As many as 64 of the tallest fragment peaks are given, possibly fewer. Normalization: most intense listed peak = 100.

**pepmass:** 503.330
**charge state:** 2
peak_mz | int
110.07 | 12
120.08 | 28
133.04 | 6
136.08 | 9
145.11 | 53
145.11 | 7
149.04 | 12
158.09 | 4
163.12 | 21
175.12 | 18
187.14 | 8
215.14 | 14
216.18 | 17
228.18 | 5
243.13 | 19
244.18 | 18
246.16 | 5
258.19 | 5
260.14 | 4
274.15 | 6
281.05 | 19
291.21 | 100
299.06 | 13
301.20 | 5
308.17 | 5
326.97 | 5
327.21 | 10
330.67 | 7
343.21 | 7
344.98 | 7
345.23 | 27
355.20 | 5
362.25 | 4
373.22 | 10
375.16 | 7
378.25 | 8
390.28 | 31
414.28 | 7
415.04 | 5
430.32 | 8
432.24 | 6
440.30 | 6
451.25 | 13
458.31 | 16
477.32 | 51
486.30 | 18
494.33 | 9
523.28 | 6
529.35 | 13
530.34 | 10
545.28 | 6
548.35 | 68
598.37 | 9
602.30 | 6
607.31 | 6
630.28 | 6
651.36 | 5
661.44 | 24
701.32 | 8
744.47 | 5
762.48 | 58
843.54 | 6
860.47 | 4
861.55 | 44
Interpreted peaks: 145.11 intact tag, 187.14 TI-CO internal, 215.14 TI internal, 216.18 a1, 244.18 b1, 291.21 y1, 327.21 b2-H2O, 345.23 b2, 390.28 y2, 430.32 a3, 440.30 b3-H2O, 458.31 b3, 477.32 y3, 494.33 p-H2O++, 529.35 b4, 530.34 y4-H2O, 548.35 y4, 598.37 b5-H2O, 661.44 y5, 744.47 y6-H2O, 762.48 y6
Shortlist:
- [iTRAQ4plex]-VTIASVK[iTRAQ4plex] (very high)
Formula: C40[13C]6H84N10[15N]2O12; Matched intensity: 58%; Cleavages seen: 6 of 6; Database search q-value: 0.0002; Protein: Dynein axonemal heavy chain 17 (Dnah17, Q69Z23); Taxon: Mus musculus; Observed mass: 1004.645 Da

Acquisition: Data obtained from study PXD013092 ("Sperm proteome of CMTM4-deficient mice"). Species: Mus musculus. Conditions of this sample: material: sperm; itraq mix: Cmtm4 knockout and wild type. Digestion: trypsin. The data come from Q Exactive.